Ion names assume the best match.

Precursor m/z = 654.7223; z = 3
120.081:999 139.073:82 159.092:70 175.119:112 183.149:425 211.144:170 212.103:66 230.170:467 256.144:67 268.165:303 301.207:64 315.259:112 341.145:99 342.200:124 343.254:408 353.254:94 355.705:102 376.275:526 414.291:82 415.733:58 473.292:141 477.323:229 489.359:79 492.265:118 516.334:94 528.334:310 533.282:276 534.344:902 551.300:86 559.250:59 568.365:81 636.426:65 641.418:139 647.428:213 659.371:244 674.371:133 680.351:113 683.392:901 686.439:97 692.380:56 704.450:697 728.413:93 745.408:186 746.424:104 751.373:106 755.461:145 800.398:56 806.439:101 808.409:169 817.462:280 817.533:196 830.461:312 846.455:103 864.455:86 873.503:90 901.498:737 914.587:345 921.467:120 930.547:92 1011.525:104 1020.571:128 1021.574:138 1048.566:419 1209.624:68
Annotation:
| m/z | ion |
|---|---|
| 376.275 | y1 |
| 477.323 | y2 |
| 534.344 | y3 |
| 647.428 | y4 |
| 704.450 | y5 |
| 817.533 | y6 |
| 914.587 | y7 |
| 343.254 | b1 |
| 568.365 | b3 |
| 683.392 | b4 |
| 830.461 | b5 |
| 901.498 | b6 |
| 1048.566 | b7 |
| 516.334 | y3-H2O |
| 686.439 | y5-H2O |
| 315.259 | a1 |
| 873.503 | a6 |
| 1020.571 | a7 |
| 183.149 | internal PL-CO |
| 211.144 | internal PL |
| 268.165 | internal PLG |
| 341.145 | internal PQD |
| 559.250 | internal PQDFA |
| 120.081 | immonium F |
| 230.170 | cleaved tag |
| 1021.574 | a7 isotope |
Suggested sequence: [TMT6plex]-LPQDFAFPLGLGTK[TMT6plex], probability 99%
Elemental formula: C88[13C]8H150N18[15N]2O23; Monoisotopic mass: 1961.1392 Da; Precursor mass error: +3.0 ppm; Cleavages seen: 12 of 13; From protein: Phospholipid-transporting ATPase (ATP8B, Q9VGD4); Position in protein: 1630-1643; Neutral mass: 1961.145 Da; Residues whose order the peaks leave open: P2-Q3

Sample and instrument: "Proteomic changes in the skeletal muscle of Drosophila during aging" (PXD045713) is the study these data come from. Derived from Drosophila melanogaster. Sample details: run type: fraction series; strain: w1118; material: thorax (skeletal muscle), male; mixed conditions: age 1 week and 8 weeks; fraction: 14. Digestion was done with trypsin. Instrument: Orbitrap Fusion (fragmentation by HCD).